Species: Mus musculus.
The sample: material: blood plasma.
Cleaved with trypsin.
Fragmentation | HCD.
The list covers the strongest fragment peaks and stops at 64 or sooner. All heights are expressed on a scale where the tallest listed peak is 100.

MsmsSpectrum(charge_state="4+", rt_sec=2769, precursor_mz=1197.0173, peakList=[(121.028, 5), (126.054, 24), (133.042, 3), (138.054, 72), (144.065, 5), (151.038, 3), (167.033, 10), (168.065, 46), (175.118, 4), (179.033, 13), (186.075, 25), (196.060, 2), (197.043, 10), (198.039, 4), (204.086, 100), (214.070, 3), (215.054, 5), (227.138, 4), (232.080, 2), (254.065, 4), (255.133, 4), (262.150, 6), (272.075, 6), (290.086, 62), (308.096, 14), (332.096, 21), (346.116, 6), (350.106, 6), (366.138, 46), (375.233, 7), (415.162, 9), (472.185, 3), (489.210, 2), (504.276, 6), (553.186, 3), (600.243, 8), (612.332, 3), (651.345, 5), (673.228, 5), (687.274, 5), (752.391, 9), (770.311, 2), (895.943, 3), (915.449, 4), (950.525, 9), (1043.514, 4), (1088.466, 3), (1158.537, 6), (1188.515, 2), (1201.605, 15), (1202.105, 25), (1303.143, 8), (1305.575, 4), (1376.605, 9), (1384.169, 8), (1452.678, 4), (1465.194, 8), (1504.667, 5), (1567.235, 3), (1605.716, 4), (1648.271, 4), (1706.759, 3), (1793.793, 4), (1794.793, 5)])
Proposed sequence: LQEGALPQLPPGYPPHSGANR with an N-glycan of about 2586 Da, composition not settled (90%)
Measured neutral mass: 4784.040 Da
Matched peaks: HexNAc fragment oxonium (138.05), HexNAc fragment oxonium (144.07), HexNAc-2H2O oxonium (168.07), y1 (175.12), HexNAc-H2O oxonium (186.08), HexNAc oxonium (204.09), NeuGc-H2O oxonium (290.09), NeuGc oxonium (308.10), HexHexNAc oxonium (366.14), b6 (612.33), b9 (950.53), y20++ (1043.51), Y1++ (1201.61), Y1++ M+1 (1202.11), Y2++ (1303.14), Y3++ (1384.17), Y4++ (1465.19)